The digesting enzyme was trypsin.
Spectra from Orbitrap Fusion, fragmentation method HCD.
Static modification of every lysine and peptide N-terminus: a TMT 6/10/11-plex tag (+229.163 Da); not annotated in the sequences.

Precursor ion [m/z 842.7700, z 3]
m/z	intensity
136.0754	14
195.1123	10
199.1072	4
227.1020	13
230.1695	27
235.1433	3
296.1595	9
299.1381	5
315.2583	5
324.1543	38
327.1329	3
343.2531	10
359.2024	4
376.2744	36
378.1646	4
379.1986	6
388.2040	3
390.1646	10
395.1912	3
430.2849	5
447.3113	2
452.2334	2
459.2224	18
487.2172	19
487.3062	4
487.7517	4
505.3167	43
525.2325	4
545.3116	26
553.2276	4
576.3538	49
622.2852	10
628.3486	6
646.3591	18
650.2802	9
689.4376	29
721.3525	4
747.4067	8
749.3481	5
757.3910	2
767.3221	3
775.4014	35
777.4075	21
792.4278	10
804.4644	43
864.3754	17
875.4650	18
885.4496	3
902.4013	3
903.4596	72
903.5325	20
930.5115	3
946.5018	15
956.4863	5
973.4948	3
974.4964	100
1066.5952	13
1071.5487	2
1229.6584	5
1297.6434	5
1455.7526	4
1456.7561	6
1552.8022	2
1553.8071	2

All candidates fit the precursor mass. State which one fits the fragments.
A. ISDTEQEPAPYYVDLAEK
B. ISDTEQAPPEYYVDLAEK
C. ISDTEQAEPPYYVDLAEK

The answer is B, ISDTEQAPPEYYVDLAEK. Per candidate, the matched b and y ions number 15 for A, 19 for B and 17 for C.

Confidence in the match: 0.99
Peaks accounted for:
136.0754,immonium Y
195.1123,int PP
199.1072,int PE-CO
227.1020,int PE
230.1695,cleaved tag
299.1381,int YY-CO
315.2583,a1
324.1543,int PPE
327.1329,int YY
343.2531,b1
376.2744,y1
378.1646,int YVD
390.1646,int PEY
395.1912,int APPE
430.2849,b2
487.2172,int PPEY
487.3062,y2-H2O
505.3167,y2
545.3116,b3
553.2276,int PEYY
576.3538,y3
628.3486,b4-H2O
646.3591,b4
650.2802,int PPEYY
689.4376,y4
747.4067,a5
749.3481,int PPEYYV
757.3910,b5-H2O
767.3221,int PEYYVD
775.4014,b5
804.4644,y5
875.4650,a6
885.4496,b6-H2O
903.4596,b6
903.5325,y6
946.5018,a7
956.4863,b7-H2O
974.4964,b7
1066.5952,y7
1071.5487,b8
1229.6584,y8
1297.6434,b10
1455.7526,y10
1456.7561,y10 iso1
1552.8022,y11
1553.8071,y11 iso1